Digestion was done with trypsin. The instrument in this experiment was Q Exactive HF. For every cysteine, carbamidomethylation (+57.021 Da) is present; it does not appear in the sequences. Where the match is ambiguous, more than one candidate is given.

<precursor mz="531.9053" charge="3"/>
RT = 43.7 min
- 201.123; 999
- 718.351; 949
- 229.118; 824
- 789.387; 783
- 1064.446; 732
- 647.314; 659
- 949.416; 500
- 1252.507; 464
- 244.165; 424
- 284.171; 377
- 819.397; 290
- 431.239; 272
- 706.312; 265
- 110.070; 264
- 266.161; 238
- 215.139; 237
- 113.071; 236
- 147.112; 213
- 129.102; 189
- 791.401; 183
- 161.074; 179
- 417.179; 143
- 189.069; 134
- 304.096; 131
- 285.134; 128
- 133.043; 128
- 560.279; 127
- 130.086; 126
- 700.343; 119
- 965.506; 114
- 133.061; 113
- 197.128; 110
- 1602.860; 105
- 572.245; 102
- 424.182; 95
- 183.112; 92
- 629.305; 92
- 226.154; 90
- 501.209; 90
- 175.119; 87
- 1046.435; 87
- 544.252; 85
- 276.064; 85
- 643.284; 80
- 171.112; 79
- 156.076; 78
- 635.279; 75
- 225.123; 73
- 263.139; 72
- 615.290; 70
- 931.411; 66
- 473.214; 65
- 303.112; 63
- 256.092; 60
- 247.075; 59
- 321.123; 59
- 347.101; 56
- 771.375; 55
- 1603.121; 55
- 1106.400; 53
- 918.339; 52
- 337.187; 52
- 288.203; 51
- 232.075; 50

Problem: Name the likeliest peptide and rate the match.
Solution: VEIGMDCAASEFHK [99%]

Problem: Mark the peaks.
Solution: Imm-H 110.070; y1-H2O 129.102; y1-NH3 130.086; Imm-C(cam) 133.043; y1 147.112; internal-GM-CO 161.074; internal-IG 171.112; internal-GM 189.069; a2 201.123; b2 229.118; internal-CA 232.075; internal-MD 247.075; y2-H2O 266.161; internal-DC 276.064; y2 284.171; internal-FH 285.134; internal-CAA 303.112; internal-GMD 304.096; internal-DCA 347.101; internal-IGMD 417.179; y3 431.239; internal-SEFH 501.209; y4 560.279; y5-H2O 629.305; y5 647.314; y6-H2O 700.343; y6 718.351; y7-H2O 771.375; y7 789.387; y8-H2O 931.411; y8 949.416; y9-H2O 1046.435; y9 1064.446; y11 1252.507

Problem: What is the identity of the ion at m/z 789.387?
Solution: m/z 789.387 represents y7, namely the last 7 residues (AASEFHK), charge 1+.